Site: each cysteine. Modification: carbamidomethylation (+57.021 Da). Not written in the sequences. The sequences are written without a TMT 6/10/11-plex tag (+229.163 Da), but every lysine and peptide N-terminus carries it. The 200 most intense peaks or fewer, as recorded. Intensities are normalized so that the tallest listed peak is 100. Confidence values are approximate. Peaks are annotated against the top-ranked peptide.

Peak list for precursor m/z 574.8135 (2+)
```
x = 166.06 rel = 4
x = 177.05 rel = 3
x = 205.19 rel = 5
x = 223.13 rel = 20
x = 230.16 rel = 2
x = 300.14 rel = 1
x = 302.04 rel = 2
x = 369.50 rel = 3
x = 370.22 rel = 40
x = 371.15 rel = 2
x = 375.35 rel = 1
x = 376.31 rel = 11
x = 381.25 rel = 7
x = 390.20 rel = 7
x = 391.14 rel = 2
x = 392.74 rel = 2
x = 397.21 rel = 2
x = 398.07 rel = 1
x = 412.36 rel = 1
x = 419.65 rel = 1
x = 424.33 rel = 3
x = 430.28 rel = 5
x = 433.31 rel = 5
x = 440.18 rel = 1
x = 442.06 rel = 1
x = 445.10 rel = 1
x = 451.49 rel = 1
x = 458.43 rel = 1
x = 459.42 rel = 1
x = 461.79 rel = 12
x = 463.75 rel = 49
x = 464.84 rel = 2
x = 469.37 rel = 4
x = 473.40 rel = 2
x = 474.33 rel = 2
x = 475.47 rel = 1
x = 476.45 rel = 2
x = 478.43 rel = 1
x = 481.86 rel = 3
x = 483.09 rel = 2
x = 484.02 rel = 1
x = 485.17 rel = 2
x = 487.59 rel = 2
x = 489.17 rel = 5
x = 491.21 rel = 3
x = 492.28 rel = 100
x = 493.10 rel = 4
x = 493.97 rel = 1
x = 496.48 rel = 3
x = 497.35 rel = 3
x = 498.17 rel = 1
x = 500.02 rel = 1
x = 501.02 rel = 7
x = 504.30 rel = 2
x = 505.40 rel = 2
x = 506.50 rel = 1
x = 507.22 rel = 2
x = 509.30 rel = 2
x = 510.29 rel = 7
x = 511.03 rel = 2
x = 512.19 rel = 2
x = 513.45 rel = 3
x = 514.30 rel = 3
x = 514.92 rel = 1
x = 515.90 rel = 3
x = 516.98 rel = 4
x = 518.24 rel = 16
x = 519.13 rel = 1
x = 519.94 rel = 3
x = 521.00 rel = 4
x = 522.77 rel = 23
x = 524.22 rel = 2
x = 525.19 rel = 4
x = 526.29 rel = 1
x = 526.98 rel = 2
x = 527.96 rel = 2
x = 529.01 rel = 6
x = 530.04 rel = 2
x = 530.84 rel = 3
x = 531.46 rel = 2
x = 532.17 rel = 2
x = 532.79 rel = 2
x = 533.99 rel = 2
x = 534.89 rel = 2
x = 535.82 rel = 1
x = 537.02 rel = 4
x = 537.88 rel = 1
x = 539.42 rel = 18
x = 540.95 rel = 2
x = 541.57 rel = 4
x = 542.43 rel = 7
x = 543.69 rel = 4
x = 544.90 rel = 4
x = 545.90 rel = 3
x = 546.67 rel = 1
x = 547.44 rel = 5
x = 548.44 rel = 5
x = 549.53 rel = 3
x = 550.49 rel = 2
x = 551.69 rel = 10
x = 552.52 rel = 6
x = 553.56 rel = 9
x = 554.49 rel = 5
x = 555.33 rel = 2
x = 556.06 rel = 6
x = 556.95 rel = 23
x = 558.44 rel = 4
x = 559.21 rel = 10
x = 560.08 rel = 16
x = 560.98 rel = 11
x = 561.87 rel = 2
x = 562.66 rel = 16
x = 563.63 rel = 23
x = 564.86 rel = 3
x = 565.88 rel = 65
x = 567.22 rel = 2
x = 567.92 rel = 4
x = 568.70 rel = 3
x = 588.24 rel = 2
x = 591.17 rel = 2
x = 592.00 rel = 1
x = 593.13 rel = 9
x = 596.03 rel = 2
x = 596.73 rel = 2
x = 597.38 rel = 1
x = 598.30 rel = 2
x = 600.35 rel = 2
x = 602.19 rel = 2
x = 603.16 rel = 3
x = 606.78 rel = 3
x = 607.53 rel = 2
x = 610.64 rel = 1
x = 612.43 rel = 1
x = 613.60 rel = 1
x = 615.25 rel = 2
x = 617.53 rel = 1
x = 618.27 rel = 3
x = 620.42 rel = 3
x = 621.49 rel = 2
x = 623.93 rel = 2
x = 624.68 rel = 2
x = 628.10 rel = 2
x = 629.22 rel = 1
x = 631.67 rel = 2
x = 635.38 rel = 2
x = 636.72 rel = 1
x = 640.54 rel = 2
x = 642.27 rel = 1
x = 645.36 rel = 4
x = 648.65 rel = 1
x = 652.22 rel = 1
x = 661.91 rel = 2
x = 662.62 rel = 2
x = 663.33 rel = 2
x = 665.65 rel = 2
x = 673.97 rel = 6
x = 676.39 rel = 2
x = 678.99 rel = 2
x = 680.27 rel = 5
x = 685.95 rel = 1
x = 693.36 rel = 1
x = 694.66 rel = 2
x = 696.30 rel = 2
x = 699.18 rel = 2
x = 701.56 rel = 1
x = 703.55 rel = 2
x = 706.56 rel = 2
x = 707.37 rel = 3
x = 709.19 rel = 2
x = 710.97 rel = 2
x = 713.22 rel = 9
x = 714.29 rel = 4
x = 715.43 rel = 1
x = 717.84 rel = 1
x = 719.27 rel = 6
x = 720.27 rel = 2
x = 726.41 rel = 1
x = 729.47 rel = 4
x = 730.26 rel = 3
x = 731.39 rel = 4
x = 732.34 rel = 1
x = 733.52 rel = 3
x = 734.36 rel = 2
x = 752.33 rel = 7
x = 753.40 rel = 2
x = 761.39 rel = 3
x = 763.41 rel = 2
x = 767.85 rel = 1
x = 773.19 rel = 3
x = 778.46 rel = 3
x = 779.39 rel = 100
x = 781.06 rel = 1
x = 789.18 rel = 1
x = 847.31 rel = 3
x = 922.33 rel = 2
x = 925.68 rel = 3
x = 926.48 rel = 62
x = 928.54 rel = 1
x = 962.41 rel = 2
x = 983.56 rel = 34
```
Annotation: 779.39 b5; 565.88 precursor-H2O++; 926.48 b6; 370.22 y3; 983.56 b7; 223.13 y2; 430.28 b2; 166.06 y1; 761.39 b5-H2O; 371.15 y3 M+1
Sequence: TVYSVFGF (almost certain)
Mods: only the fixed ones
Calculated mass: 1147.6117 Da
Precursor mass error: +0.7 ppm
Bonds covered: 4 of 7
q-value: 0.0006
Protein match: Threonine--tRNA ligase 1, cytoplasmic (Tars1, Q9D0R2)
Taxon: Mus musculus
Precursor neutral mass: 1147.612 Da

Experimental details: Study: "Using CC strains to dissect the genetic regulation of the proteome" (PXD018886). The sample derives from Mus musculus. Sample conditions: material: liver; strain: Collaborative Cross inbred strains (mixed); mixed: 10 Collaborative Cross mice of both sexes plus pooled reference channel. Peptides were produced with trypsin as the protease. Run on Orbitrap Fusion Lumos, fragmented with CID. Fragment masses are of low resolution, good to about 0.5 m/z.